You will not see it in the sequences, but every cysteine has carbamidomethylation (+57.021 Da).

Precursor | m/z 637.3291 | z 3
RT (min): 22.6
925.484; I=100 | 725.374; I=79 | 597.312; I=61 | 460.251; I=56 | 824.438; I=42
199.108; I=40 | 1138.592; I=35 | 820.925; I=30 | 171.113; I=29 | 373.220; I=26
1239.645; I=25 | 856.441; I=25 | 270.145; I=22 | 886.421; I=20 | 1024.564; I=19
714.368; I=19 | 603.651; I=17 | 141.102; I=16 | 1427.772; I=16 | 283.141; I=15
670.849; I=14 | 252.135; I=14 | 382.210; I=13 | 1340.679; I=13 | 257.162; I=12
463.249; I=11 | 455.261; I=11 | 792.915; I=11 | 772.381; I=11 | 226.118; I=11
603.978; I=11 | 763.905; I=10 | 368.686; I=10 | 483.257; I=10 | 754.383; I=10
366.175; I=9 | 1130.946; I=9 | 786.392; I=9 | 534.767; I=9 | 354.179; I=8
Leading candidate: TPAGGVSTTNVTVQHSPTR, 99%
Formula: C79H132N26O29 | Error: +0.1 ppm | Intensity explained: 89% | Bond coverage: 15 of 18 | Order not fixed by the main ion series: P17-R19
What each peak is: a2 (171.11) | b2 (199.11) | PAG internal (226.12) | b3-H2O (252.14) | b3 (270.15) | PAGG internal (283.14) | y6-H2O++ (354.18) | b5-H2O (366.18) | y3 (373.22) | PAGGV internal (382.21) | a6 (455.26) | y4 (460.25) | y8++ (463.25) | b6 (483.26) | y5 (597.31) | y18+++ (603.65) | y12++ (670.85) | y13++ (714.37) | y6 (725.37) | b9-H2O (754.38) | y14++ (763.91) | b9 (772.38) | y16++ (820.93) | y7 (824.44) | y17++ (856.44) | b10 (886.42) | y8 (925.48) | y9 (1024.56) | y10 (1138.59) | y11 (1239.65) | y12 (1340.68)

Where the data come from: The sample was obtained from Fusarium graminearum. Digested with trypsin. Analysis was carried out on Q Exactive.